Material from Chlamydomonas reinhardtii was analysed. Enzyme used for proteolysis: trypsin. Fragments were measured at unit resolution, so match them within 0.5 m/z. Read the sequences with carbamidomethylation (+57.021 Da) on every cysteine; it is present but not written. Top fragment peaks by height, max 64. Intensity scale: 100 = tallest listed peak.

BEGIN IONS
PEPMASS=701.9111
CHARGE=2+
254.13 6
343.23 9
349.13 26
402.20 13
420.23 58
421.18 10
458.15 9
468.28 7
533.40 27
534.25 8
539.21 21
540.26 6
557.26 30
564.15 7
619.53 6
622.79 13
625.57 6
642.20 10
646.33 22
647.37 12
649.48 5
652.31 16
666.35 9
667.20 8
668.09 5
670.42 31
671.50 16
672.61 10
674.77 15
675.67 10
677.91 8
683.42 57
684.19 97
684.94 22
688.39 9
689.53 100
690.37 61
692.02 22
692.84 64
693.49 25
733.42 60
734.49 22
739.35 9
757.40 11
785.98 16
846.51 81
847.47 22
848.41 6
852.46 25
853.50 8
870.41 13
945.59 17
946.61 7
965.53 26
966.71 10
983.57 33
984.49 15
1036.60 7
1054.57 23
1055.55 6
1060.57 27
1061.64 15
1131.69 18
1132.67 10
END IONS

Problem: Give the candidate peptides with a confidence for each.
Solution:
* ASLADVISILATTK, probability 99%

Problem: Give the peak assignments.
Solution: y3 349.13 | y4 420.23 | y5 533.40 | y6 646.33 | y7 733.42 | y8 846.51 | y9 945.59 | y10 1060.57 | y11 1131.69 | y12^2+ 622.79 | y13^2+ 666.35 | b4 343.23 | b5 458.15 | b6 557.26 | b7 670.42 | b8 757.40 | b9 870.41 | b10 983.57 | b11 1054.57 | y4-18 402.20 | b3-18 254.13 | b6-18 539.21 | b7-18 652.31 | b8-18 739.35 | b9-18 852.46 | b10-18 965.53 | b11-18 1036.60 | p-18^2+ 692.84 | y4 isotope 421.18 | y5 isotope 534.25 | y6 isotope 647.37 | b7 isotope 671.50 | y7 isotope 734.49 | y8 isotope 847.47 | b9-18 isotope 853.50 | y9 isotope 946.61 | b10-18 isotope 966.71 | b10 isotope 984.49 | b11 isotope 1055.55 | y10 isotope 1061.64 | y11 isotope 1132.67